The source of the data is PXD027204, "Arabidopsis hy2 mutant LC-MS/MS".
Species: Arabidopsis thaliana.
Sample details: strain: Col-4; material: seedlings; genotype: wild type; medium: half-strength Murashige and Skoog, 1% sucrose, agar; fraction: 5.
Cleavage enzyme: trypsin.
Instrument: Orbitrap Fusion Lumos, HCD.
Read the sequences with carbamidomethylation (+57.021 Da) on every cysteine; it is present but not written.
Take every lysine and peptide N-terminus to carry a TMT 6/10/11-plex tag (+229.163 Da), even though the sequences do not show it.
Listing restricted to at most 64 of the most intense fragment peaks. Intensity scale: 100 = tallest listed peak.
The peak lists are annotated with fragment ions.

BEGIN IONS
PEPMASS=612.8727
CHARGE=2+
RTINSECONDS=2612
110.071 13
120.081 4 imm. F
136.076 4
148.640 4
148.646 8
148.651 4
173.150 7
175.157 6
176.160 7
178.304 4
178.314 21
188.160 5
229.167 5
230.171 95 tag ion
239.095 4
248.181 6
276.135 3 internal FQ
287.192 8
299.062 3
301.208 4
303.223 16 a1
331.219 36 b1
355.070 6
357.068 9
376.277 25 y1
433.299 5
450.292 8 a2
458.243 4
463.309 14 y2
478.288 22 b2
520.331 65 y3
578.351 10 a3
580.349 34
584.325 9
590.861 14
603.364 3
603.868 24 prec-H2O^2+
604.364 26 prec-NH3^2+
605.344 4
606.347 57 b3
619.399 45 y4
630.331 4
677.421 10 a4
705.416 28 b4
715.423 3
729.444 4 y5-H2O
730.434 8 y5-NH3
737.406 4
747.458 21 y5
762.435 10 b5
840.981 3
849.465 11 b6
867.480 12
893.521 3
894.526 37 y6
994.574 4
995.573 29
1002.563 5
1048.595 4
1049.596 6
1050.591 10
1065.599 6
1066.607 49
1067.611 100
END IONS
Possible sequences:
* TFQVGSK 99%
Modifications: only the fixed ones
Elemental formula: C50[13C]8H95N11[15N]2O15
Precursor mass error: +2.3 ppm
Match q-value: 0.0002